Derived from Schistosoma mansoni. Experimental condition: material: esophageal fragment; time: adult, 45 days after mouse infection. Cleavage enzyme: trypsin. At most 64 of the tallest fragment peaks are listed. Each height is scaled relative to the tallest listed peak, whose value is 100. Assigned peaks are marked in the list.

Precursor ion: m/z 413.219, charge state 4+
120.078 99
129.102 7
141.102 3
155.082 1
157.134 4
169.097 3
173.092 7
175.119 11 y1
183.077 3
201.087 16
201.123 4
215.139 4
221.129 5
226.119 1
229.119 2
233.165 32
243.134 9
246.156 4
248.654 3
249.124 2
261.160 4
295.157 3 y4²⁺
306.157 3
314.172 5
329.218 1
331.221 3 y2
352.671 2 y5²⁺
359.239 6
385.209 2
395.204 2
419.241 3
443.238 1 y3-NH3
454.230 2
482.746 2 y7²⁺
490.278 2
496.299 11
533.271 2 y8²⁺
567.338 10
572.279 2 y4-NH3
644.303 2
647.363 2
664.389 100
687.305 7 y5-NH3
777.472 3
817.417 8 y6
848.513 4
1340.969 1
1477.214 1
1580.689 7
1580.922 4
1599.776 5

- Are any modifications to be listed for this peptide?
  The answer is no.

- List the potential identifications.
  1. VKDLETFLDEERR - confident

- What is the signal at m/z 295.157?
  The m/z 295.157 peak is y4²⁺, meaning the last 4 residues (EERR), charge 2+.

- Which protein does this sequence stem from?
  Paramyosin (P06198), residues 567 to 579; number of other genes with the same peptide: 1.

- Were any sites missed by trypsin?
  2, C-terminal to K2 and R12.

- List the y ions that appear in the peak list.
  y1, y2, y4, y5, y6, y7 and y8.